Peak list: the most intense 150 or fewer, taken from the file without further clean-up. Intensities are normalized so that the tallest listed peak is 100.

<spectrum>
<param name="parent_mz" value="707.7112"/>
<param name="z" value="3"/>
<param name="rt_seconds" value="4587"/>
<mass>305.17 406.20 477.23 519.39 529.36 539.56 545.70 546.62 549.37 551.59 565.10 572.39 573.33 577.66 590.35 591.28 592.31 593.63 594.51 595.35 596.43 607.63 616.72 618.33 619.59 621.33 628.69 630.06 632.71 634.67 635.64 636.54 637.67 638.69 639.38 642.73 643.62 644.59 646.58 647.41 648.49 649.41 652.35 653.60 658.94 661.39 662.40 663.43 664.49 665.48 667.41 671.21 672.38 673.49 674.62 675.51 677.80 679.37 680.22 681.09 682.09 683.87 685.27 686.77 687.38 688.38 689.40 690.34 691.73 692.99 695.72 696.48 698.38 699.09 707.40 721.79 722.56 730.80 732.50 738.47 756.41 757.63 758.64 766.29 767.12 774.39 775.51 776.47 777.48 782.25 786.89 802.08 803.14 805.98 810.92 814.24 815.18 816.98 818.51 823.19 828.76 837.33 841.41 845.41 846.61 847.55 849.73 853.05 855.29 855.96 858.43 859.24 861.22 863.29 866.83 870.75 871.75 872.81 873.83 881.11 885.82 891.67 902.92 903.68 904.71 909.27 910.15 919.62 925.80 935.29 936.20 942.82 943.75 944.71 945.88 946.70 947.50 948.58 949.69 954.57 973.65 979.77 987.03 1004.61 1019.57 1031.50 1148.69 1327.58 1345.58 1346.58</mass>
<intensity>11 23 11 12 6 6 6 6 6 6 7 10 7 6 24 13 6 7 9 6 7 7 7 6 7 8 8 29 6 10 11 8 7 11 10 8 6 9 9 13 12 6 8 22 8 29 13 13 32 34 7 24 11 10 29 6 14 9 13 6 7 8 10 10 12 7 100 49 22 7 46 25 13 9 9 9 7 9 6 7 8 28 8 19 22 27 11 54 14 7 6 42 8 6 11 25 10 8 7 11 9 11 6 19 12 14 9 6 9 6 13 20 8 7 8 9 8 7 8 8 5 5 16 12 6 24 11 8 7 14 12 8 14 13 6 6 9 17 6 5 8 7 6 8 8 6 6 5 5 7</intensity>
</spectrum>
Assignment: FSELLALAQEATAWALTSAK
Match probability: 99%
Mods: none
Monoisotopic mass: 2120.1154 Da
Error: -1.7 ppm
Matched intensity: 28%
Backbone bonds with an ion: 12 of 19
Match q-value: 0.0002
Precursor neutral mass: 2120.112 Da
Peak annotations:
y3 305.17
y4 406.20
b4 477.23
y5 519.39
y6-H2O or b5-H2O 572.39
y6 or b5 590.35
b6 661.39
b6 iso1 662.40
b13-H2O^2 664.49
y13-H2O^2 665.48
y13^2 674.62
b7-H2O 756.41
b7 774.39
b7 iso1 775.51
y7 776.47
y7 iso1 777.48
b15^2 802.08
y16^2 823.19
b8 845.41
b8 iso1 846.61
y8 847.55
b16^2 858.43
b17^2 909.27
y9 948.58
y9 iso1 949.69
b9 973.65
y10 1019.57
y11 1148.69

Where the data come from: The sample: run type: fraction series; organism: Methanosaeta and Candidatus Velamenicoccus archaeovorus (enrichment culture); material: cells; medium: methanogenic medium with limonene as carbon source; extract: 10 000 S pellet (10kS cells); fraction: gel slice 02. Proteins were digested with trypsin. Acquisition details: instrument LTQ Orbitrap Velos, fragmentation CID. Fragments were measured at unit resolution, so match them within 0.5 m/z.